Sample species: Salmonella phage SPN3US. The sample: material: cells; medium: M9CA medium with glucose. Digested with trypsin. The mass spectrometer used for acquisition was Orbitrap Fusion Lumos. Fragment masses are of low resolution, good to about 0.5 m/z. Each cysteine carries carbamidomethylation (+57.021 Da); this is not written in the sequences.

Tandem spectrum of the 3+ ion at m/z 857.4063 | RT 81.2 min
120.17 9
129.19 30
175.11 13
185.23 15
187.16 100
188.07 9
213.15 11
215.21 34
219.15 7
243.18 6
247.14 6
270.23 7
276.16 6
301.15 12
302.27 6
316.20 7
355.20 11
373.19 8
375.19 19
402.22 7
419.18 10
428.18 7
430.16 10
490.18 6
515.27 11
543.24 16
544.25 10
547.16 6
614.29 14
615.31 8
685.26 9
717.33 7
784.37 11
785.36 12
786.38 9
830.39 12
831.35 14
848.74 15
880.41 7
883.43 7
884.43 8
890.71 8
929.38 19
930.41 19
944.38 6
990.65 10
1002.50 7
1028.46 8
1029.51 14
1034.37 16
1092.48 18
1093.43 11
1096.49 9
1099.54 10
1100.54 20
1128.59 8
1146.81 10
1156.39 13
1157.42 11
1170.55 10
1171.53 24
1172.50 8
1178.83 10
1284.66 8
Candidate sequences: {"TLTGMSSINFSFKPDAYYQPM[Oxidation]R": 0.99}
Formula: C115H172N28O35S2
Calculated monoisotopic mass: 2569.1981 Da
Precursor error: -0.4 ppm
Bonds covered: 11 of 21
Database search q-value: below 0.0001
Observed mass: 2569.197 Da
Labelled peaks:
* 120.17 = imm(F)
* 175.11 = y(1)
* 187.16 = a(2)
* 215.21 = b(2)
* 316.20 = b(3)
* 355.20 = b(4)-H2O
* 373.19 = b(4)
* 402.22 = y(3)-NH3
* 419.18 = y(3)
* 547.16 = y(4)
* 890.71 = y(14)++
* 944.38 = y(7)
* 990.65 = y(16)++
* 1034.37 = y(17)++ or b(10)-H2O
* 1099.54 = y(18)++
* 1156.39 = y(9)
* 1157.42 = y(9) 13C
* 1178.83 = y(20)++
* 1284.66 = y(10)